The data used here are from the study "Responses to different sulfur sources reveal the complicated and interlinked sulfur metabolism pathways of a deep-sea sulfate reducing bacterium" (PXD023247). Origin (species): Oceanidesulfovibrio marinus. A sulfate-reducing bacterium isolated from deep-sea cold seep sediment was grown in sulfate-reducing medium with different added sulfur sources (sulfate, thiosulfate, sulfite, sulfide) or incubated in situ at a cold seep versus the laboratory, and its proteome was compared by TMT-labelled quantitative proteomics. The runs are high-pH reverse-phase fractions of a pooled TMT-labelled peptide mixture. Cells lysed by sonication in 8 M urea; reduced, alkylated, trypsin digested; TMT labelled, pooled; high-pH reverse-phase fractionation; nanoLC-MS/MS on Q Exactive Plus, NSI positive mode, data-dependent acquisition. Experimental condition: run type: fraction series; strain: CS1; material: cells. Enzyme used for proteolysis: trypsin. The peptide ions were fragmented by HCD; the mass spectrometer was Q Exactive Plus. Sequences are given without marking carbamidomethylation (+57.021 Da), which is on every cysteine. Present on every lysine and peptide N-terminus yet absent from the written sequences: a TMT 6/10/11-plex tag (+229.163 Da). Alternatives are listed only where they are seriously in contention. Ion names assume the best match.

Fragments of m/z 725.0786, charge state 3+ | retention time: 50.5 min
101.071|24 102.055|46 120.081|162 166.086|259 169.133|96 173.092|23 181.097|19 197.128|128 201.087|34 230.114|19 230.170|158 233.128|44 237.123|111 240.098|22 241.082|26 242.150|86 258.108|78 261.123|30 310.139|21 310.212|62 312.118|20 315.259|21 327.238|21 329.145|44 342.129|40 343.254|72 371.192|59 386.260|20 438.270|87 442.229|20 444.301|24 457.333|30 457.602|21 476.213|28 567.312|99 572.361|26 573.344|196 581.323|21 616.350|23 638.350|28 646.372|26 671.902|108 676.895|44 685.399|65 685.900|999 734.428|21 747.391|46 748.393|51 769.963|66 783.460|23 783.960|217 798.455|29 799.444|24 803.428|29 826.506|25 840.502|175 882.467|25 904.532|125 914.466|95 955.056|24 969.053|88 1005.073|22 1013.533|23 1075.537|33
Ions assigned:
m/z 166.086: y1
m/z 237.123: y2
m/z 803.428: y7
m/z 343.254: b1
m/z 444.301: b2
m/z 573.344: b3
m/z 799.444: b5
m/z 914.466: b6
m/z 1013.533: b7
m/z 685.900: b8++
m/z 734.428: b9++
m/z 783.960: b10++
m/z 840.502: b11++
m/z 904.532: b12++
m/z 969.053: b13++
m/z 476.213: y4-H2O
m/z 676.895: b8-H2O++
m/z 315.259: a1
m/z 169.133: int. PV-CO
m/z 173.092: int. EA-CO
m/z 197.128: int. PV
m/z 201.087: int. EA
m/z 230.114: int. QE-CO
m/z 240.098: int. QE-H2O
m/z 242.150: int. LQ
m/z 258.108: int. QE
m/z 310.212: int. PVL
m/z 329.145: int. QEA
m/z 342.129: int. PED
m/z 371.192: int. LQE
m/z 438.270: int. PVLQ
m/z 442.229: int. LQEA
m/z 457.333: int. VK
m/z 567.312: int. PVLQE
m/z 572.361: int. DVK
m/z 638.350: int. PVLQEA
m/z 798.455: int. PEDVK
m/z 101.071: imm(Q)
m/z 102.055: imm(E)
m/z 120.081: imm(F)
m/z 230.170: cleaved tag
Top hit: ITEPEDVKPVLQEAF (99%)
PTMs: only the fixed ones
Calculated mass: 2172.2084 Da
Precursor mass error: +2.6 ppm
Share of listed intensity explained: 84%
Bonds covered: 13 of 14
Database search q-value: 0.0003
Protein match: Acetolactate synthase (ilvB, A0A6P1ZJL3)
Residues: 523-537
Species: Oceanidesulfovibrio marinus
Observed mass: 2172.214 Da
Order taken from the database: P4-E5